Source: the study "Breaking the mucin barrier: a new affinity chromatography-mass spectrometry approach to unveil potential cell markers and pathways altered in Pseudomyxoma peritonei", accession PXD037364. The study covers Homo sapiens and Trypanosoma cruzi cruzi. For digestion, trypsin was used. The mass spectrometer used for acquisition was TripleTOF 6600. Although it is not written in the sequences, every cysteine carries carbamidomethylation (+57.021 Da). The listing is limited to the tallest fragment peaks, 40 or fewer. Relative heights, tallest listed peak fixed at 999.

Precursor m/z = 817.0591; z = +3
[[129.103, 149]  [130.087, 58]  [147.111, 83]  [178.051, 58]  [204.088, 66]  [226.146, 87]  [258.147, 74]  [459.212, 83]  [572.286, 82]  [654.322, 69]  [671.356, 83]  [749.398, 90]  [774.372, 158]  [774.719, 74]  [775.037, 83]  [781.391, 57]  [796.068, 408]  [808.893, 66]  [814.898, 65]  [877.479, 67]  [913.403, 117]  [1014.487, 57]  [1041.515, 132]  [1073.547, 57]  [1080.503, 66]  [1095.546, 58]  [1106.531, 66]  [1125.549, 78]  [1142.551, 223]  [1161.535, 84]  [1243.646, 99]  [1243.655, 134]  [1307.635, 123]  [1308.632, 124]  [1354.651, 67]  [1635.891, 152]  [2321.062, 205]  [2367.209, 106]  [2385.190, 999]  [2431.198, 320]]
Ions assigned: 147.111 [y1] | 749.398 [y7] | 877.479 [y8] | 1095.546 [y10] | 1307.635 [y12] | 654.322 [y12++] | 2321.062 [y21] | 913.403 [b8] | 1041.515 [b9] | 1142.551 [b10] | 1354.651 [b12] | 129.103 [y1-H2O] | 130.087 [y1-NH3] | 258.147 [y2-H2O] | 1308.632 [y12 M+1]
Peptide: KPAEDEWGKTPDAM(+15.99)KAAM(+15.99)ALEK
Confidence in the match: 90%
Alternative assignments: none found
Matched intensity: 31% | Source protein: Ferritin light chain (FTL, P02792) | Protein positions: 84-105 | Protein's organism: Homo sapiens | Order not shown by the fragments: P2-G8, P11-D12, A13-M14, A16-E21